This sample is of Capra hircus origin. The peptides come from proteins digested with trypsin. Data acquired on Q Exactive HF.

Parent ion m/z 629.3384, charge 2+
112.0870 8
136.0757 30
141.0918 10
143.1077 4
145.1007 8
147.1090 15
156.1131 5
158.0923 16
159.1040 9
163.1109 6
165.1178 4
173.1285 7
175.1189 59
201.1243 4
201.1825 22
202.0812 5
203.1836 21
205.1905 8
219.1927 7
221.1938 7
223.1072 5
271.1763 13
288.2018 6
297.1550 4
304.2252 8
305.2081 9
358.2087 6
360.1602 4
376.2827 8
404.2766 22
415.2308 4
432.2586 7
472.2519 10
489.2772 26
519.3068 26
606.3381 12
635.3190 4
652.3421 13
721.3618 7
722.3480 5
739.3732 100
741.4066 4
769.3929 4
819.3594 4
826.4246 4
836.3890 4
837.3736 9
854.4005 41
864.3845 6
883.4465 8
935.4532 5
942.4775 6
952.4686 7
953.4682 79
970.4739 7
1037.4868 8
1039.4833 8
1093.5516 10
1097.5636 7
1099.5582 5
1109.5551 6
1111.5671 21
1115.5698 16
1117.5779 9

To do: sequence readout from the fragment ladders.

A precursor at m/z 629.3384 with charge 2+ means a neutral mass of 1256.662 Da.

y ions read from the C-terminal end; the starting point is water plus a proton (19.018):
y1 175.1189: +156.1011 = R
y2 288.2018: +113.0829 = L/I
y4 432.2586: +144.0568 = possibly G + S (order not shown)
y5 489.2772: +57.0186 = G
y6 652.3421: +163.0649 = Y
y7 739.3732: +87.0311 = S
y8 854.4005: +115.0273 = D
What is left from the last y ion to MH+: 403.27 = V with the terminal +304.21

b ladder, starting at 1.007 for a proton, read from the N-terminus:
b1 404.2766: +403.2693 = V with the terminal +304.21
b2 519.3068: +115.0302 = D
b3 606.3381: +87.0313 = S
b4 769.3929: +163.0548 = Y
b5 826.4246: +57.0317 = G
b6 883.4465: +57.0219 = G
b7 970.4739: +87.0274 = S
Last b ion to whole peptide (MH+, less water): 269.19 = possibly L/I + R (order not shown)

This spectrum was matched to [+304.2054]-VDSYGGSLR, which has a computed mass of 1256.667 Da. The steps do not tell L from I, so the letters chosen there are not shown by the ladders.

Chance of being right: 99%
Labelled peaks: 175.1189 = y1, 288.2018 = y2, 432.2586 = y4, 489.2772 = y5, 652.3421 = y6, 739.3732 = y7, 854.4005 = y8, 404.2766 = b1, 519.3068 = b2, 606.3381 = b3, 769.3929 = b4, 826.4246 = b5, 883.4465 = b6, 970.4739 = b7, 158.0923 = y1-NH3, 271.1763 = y2-NH3, 358.2087 = y3-NH3, 415.2308 = y4-NH3, 472.2519 = y5-NH3, 635.3190 = y6-NH3, 721.3618 = y7-H2O, 722.3480 = y7-NH3, 836.3890 = y8-H2O, 837.3736 = y8-NH3, 952.4686 = b7-H2O, 376.2827 = a1, 741.4066 = a4, 942.4775 = a7, 173.1285 = int. SL-CO, 201.1243 = int. SL, 202.0812 = int. GGS, 112.0870 = immonium R-NH3, 136.0757 = immonium Y